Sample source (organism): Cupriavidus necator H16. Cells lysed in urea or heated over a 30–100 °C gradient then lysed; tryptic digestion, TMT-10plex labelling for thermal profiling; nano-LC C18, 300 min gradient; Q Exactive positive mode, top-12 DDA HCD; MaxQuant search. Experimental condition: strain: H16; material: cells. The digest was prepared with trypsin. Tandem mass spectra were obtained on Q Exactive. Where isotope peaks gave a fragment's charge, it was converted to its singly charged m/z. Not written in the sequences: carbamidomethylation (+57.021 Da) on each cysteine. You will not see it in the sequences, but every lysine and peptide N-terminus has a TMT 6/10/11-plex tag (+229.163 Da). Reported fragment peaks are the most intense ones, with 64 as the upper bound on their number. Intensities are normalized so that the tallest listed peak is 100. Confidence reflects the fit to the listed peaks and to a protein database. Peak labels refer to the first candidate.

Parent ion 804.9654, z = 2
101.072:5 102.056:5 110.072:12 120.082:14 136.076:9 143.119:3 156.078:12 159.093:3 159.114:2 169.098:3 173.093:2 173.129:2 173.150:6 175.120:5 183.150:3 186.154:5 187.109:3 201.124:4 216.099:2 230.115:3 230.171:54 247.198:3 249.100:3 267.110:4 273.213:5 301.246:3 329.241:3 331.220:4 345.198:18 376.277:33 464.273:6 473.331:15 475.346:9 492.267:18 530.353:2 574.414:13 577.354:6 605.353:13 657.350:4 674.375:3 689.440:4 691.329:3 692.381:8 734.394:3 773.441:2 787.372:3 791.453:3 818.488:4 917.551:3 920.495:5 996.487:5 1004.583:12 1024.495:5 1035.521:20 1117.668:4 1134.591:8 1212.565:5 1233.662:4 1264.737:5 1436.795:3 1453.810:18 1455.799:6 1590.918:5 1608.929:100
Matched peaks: 102.056 -> E immonium, 120.082 -> F immonium, 230.171 -> whole tag, 345.198 -> b1, 376.277 -> y1, 464.273 -> a2, 475.346 -> y2, 492.267 -> b2, 574.414 -> y3, 577.354 -> a3, 605.353 -> b3, 674.375 -> b4-H2O, 689.440 -> y4, 692.381 -> b4, 773.441 -> b5-H2O, 791.453 -> b5, 818.488 -> y5, 917.551 -> y6, 920.495 -> b6, 1004.583 -> y7, 1035.521 -> b7, 1117.668 -> y8, 1134.591 -> b8, 1233.662 -> b9, 1264.737 -> y9, 1608.929 -> p
Proposed sequence: DFISVEDVVK - near certain, 99%
Molecular formula: C68[13C]8H123N13[15N]2O22
Calculated mass: 1607.9176 Da
Error: -0.9 ppm
Explained intensity: 67%
Bond coverage: 9 of 9
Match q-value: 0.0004
Protein's organism: Cupriavidus necator
Neutral mass: 1607.916 Da
Order not fixed by the main ion series: none